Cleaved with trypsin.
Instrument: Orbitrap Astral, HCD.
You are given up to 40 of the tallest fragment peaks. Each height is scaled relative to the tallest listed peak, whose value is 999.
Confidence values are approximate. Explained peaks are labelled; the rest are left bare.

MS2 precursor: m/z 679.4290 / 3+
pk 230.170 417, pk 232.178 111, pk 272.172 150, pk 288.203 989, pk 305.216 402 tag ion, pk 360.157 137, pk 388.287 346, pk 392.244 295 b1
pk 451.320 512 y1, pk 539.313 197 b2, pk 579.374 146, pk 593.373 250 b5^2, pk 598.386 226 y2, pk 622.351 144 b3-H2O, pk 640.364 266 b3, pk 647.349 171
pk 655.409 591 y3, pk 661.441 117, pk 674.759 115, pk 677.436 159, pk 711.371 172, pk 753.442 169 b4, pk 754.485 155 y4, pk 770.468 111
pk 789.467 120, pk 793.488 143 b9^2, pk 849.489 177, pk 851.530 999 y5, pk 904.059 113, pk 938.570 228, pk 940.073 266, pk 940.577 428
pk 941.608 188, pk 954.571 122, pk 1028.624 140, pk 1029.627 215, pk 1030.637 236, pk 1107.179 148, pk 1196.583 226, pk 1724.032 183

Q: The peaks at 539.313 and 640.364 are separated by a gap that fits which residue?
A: The residue mass of threonine (T) is 101.048, which matches the gap of 101.051.

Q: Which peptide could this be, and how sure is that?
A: (+304.21)-SFTIK(+304.21)PVGFK(+304.21)
Chance of being right: 99%

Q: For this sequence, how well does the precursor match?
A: That is an error of 0.0 ppm, since the calculated m/z is 679.4290.

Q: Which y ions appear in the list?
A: y1, y2, y3, y4 and y5.